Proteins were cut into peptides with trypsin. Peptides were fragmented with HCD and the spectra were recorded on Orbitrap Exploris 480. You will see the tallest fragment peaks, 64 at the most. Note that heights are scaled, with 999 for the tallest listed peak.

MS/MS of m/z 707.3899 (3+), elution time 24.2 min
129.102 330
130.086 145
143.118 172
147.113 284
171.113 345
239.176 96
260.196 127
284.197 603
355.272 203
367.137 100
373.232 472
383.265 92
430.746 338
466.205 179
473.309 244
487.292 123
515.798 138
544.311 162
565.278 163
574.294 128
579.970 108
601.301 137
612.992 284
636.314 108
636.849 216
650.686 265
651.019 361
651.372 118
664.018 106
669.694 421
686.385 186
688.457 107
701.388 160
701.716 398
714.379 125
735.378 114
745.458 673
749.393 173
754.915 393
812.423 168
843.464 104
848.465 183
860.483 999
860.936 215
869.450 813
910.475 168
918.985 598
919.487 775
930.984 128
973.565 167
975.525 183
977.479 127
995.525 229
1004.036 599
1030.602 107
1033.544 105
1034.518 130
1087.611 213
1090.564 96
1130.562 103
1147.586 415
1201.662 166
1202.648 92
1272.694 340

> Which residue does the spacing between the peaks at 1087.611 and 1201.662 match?
A gap of 114.051 fits asparagine (N), residue mass 114.043.

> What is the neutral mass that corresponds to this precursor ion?
Multiplying (m/z − 1.00728) by 3 gives a neutral mass of 2119.148 Da.

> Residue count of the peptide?
It has 21 residues.

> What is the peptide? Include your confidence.
  LGLVNDHVANGGLDGSKVNLK	secure, 99%

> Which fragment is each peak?
- y1, 147.113
- y2, 260.196
- y4, 473.309
- y7, 745.458
- y7^2+, 373.232
- y8, 860.483
- y8^2+, 430.746
- y9, 973.565
- y9^2+, 487.292
- y10^2+, 515.798
- y11, 1087.611
- y11^2+, 544.311
- y12, 1201.662
- y13, 1272.694
- y13^2+, 636.849
- y14^2+, 686.385
- y15^2+, 754.915
- y16^2+, 812.423
- y17^2+, 869.450
- y18^2+, 918.985
- y18^3+, 612.992
- y19^2+, 975.525
- y19^3+, 650.686
- y20^2+, 1004.036
- y20^3+, 669.694
- b2, 171.113
- b3, 284.197
- b4, 383.265
- b7, 749.393
- b8, 848.465
- b10, 1033.544
- b11, 1090.564
- b12, 1147.586
- b12^2+, 574.294
- b19^2+, 930.984
- y1-H2O, 129.102
- y1-NH3, 130.086
- y8-NH3, 843.464
- y17-NH3^2+, 860.936
- y18-NH3^2+, 910.475
- y20-NH3^2+, 995.525
- b12-NH3, 1130.562
- a2, 143.118
- a4, 355.272
- precursor-H2O^3+, 701.388
- precursor-NH3^3+, 701.716
- internal-NDH, 367.137
- internal-VNDH, 466.205
- y19^3+ iso1, 651.019
- y18^2+ iso1, 919.487